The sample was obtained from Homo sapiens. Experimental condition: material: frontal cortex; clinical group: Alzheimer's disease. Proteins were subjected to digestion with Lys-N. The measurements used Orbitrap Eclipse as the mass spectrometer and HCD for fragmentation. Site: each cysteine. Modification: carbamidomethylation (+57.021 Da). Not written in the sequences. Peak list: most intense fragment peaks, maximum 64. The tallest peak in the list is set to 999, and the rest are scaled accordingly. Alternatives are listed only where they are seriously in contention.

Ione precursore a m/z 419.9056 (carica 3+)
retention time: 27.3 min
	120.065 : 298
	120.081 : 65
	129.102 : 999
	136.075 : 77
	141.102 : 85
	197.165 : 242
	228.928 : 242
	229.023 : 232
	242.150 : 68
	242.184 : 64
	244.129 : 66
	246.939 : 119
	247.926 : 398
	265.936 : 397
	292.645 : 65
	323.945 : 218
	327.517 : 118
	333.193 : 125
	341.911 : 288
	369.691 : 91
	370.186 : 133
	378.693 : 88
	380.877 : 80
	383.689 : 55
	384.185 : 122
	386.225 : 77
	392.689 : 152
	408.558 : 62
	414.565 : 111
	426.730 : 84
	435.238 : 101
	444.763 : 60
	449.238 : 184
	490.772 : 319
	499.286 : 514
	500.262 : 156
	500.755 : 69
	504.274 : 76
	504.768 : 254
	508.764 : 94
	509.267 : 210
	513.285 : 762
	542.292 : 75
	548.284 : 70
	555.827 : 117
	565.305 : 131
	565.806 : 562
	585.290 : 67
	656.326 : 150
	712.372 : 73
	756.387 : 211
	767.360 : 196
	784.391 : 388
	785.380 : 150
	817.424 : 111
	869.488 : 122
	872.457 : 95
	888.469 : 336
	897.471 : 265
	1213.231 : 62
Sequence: KIQELQEKLE (secure)
Modified residues: none | Theoretical neutral mass: 1256.6976 Da | Error: -2.1 ppm | Explained intensity: 17% | Backbone bonds with an ion: 6 of 9 | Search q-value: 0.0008 | Protein: Citron Rho-interacting kinase (CIT, O14578) | Measured neutral mass: 1256.695 Da | Order not fixed by the main ion series: L5-E7, K8-L9
Explained peaks:
b2	242.184
b7-NH3^2	426.730
b7^2	435.238
b8-NH3^2	490.772
b4	499.286
y4-H2O	500.262
y8^2	508.764
b9^2	555.827
y9^2	565.305
y7	888.469